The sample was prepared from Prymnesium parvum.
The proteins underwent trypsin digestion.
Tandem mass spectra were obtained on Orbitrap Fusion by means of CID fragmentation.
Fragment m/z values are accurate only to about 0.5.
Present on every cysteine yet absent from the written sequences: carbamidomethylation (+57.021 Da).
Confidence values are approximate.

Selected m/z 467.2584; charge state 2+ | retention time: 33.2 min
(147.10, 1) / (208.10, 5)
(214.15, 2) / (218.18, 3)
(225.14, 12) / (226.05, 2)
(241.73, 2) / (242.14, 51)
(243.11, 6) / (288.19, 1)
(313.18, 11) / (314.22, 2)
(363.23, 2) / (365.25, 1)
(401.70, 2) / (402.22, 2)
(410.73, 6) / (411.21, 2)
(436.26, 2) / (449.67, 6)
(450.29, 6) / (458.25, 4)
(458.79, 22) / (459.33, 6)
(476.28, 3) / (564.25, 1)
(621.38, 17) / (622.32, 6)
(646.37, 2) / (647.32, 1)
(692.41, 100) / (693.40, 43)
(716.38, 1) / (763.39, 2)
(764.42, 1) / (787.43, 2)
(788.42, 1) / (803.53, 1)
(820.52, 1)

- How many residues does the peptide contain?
  9 amino acid residues.

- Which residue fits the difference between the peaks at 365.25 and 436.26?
  Observed difference: 71.01. Matching residue: alanine (A). Residue mass: 71.04.

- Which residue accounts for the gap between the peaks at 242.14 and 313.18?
  They sit 71.04 apart, and that matches alanine (A) (residue mass 71.04).

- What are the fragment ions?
  147.10 (y1); 218.18 (y2); 365.25 (y3); 436.26 (y4); 621.38 (y6); 692.41 (y7); 410.73 (y8(2+)); 242.14 (b2); 313.18 (b3); 716.38 (b7); 787.43 (b8); 225.14 (b2-17); 458.25 (p-18(2+)); 622.32 (y6 isotope); 693.40 (y7 isotope); 788.42 (b8 isotope)

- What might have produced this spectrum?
  LQAGQAFAK
Confidence: almost certain

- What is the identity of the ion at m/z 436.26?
  m/z 436.26 is identified as y4, representing the last 4 residues (AFAK), charge 1+.